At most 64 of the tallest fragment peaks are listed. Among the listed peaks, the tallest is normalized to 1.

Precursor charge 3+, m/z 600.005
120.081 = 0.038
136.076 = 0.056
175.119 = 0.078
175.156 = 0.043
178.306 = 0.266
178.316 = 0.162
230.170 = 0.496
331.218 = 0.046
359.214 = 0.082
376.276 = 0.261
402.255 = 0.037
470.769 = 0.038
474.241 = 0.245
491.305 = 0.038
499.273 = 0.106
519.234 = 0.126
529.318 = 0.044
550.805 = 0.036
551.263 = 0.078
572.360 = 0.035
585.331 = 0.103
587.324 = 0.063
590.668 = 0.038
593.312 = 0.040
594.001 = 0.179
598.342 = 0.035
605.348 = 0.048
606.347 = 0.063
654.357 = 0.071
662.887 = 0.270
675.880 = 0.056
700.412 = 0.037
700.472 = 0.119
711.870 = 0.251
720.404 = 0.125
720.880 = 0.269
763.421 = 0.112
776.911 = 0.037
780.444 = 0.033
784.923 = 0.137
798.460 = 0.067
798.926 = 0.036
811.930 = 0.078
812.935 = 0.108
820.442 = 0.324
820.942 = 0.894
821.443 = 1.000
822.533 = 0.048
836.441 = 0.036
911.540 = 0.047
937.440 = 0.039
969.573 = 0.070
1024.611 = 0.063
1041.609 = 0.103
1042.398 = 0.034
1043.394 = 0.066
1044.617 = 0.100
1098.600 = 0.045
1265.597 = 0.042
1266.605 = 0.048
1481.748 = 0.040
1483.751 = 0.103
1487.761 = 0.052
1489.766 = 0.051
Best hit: none found
Measured neutral mass: 1796.993 Da

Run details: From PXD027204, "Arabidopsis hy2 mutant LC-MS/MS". Sample origin: Arabidopsis thaliana. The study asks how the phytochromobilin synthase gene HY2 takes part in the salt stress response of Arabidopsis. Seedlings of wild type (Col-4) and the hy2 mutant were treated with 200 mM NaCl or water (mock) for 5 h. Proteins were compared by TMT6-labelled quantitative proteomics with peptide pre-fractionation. The sample: strain: Col-4; material: seedlings; genotype: wild type; medium: half-strength Murashige and Skoog, 1% sucrose, agar; fraction: 5. Protease: trypsin. Instrument: Orbitrap Fusion Lumos (fragmentation by HCD).